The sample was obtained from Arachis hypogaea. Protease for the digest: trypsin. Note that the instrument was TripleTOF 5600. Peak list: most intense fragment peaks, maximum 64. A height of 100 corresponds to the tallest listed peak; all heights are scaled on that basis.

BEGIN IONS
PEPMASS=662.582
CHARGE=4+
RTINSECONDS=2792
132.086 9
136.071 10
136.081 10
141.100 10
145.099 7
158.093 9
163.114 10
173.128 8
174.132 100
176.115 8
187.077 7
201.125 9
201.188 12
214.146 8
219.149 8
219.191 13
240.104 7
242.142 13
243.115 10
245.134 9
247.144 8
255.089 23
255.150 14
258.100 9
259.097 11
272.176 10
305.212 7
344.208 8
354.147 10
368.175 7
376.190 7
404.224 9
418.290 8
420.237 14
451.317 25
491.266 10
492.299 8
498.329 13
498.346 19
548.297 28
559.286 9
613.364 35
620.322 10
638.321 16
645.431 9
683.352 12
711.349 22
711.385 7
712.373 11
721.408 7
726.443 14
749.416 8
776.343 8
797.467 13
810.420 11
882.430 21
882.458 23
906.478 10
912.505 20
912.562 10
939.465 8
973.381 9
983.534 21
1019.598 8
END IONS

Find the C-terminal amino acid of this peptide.
It is arginine (R).

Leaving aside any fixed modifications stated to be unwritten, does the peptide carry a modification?
Yes. The peptide carries the following: an iTRAQ 8-plex tag on the N-terminus.

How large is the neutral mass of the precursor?
2646.299 Da, the result of (m/z minus 1.00728) times 4.

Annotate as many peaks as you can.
[(272.18, "y2 +PR"), (498.35, "y4 +LL"), (613.36, "y5 +D"), (726.44, "y6 +I"), (797.47, "y7 +A"), (912.51, "y8 +D"), (983.53, "y9 +A"), (420.24, "b1 +(itraq8)-D"), (491.27, "b2 +A"), (548.30, "b3 +G"), (711.35, "b4 +Y"), (810.42, "b5 +V"), (939.47, "b6 +E"), (158.09, "y1-NH3"), (255.15, "y2-NH3"), (305.21, "intact tag")]

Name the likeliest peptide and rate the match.
(itraq8)-DAGYVENQQQNIADAIDLLPR (secure, 99%)

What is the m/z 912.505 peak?
The ion at m/z 912.505 is y8, corresponding to the last 8 residues (DAIDLLPR), charge 1+.